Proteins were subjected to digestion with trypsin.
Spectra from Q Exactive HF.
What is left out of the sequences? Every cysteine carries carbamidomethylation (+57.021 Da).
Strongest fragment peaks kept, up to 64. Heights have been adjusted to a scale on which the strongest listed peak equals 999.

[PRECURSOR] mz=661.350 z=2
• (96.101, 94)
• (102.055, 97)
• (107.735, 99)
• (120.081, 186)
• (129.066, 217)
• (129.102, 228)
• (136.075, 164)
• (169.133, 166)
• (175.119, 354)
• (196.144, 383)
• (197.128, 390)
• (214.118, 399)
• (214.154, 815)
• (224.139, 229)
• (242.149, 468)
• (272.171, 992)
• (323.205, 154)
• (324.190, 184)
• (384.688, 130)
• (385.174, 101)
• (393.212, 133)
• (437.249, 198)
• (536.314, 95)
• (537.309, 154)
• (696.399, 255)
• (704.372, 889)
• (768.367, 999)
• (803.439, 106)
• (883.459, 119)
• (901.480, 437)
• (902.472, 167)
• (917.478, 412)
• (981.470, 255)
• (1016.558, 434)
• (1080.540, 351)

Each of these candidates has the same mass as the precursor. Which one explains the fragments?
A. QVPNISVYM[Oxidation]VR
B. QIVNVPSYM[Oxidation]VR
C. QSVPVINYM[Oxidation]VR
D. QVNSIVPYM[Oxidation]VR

Result: B, QIVNVPSYM[Oxidation]VR. Matched ions (b and y): 3 for A, 7 for B, 2 for C and 2 for D.

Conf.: almost certain, 99%
Explained peaks: 768.37 y6, 704.37 y6-CH4SO, 214.15 a2, 242.15 b2, 901.48 b8, 917.48 y8-CH4SO, 214.12 internal VN, 197.13 internal VP, 175.12 y1, 1080.54 y9, 981.47 y8, 224.14 b2-H2O, 437.25 b4-H2O, 324.19 b3-NH3, 169.13 internal VP-CO, 136.08 immonium Y, 323.21 b3-H2O, 537.31 b5-NH3, 384.69 y6²⁺, 883.46 b8-H2O, 803.44 y7-CH4SO, 536.31 b5-H2O